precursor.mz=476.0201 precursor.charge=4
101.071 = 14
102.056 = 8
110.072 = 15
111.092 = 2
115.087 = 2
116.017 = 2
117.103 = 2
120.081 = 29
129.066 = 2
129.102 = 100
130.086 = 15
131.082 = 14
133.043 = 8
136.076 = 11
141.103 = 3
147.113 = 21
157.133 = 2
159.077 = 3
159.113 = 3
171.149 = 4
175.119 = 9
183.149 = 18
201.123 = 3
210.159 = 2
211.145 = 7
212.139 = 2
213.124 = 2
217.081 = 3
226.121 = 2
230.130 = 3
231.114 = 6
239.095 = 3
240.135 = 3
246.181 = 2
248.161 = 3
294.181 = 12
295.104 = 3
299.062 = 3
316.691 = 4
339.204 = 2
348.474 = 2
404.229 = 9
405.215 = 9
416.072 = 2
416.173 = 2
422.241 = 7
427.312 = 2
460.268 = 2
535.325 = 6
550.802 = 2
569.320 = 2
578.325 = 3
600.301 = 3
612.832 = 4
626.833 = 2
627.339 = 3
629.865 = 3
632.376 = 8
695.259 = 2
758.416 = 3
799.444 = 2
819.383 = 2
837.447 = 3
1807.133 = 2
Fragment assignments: Q immonium 101.071 | E immonium 102.056 | F immonium 120.081 | y(1)-H2O+ 129.102 | y(1)-NH3+ 130.086 | y(1)+ 147.113 | b(2)-H2O+ 210.159 | b(2)-NH3+ 211.145 | y(2)+ 294.181 | y(5)++ 316.691 | internal-PLQ 339.204 | y(3)-H2O+ 404.229 | y(3)-NH3+ 405.215 | y(3)+ 422.241 | y(4)+ 535.325 | b(10)-H2O++ 569.320 | b(10)++ 578.325 | b(11)-NH3++ 626.833 | b(11)-NH3++ 13C 627.339 | y(10)++ 629.865 | y(5)+ 632.376 | y(12)++ 758.416 | y(14)++ 837.447
Sequences that fit: {"KVSAQEVRKENPLQFK": "99%"}
Elemental formula: C84H141N25O25 | Mass error: -0.9 ppm | Matched intensity: 62% | Source protein: Ezrin (EZR, P15311) | Position in protein: 64-79 | Taxon: Homo sapiens | Precursor neutral mass: 1900.051 Da | Order not fixed by the main ion series: K1-V2, S3-A4, Q5-E6, V7-E10

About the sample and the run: Taxon: Homo sapiens. Sample details: material: peripheral blood mononuclear cells; treatment: inflammatory stimulation; extract: cytoplasmic protein fraction; method: Q Exactive, shotgun LC-MS/MS. The protein sample was treated with trypsin for digestion. Fragmentation: HCD.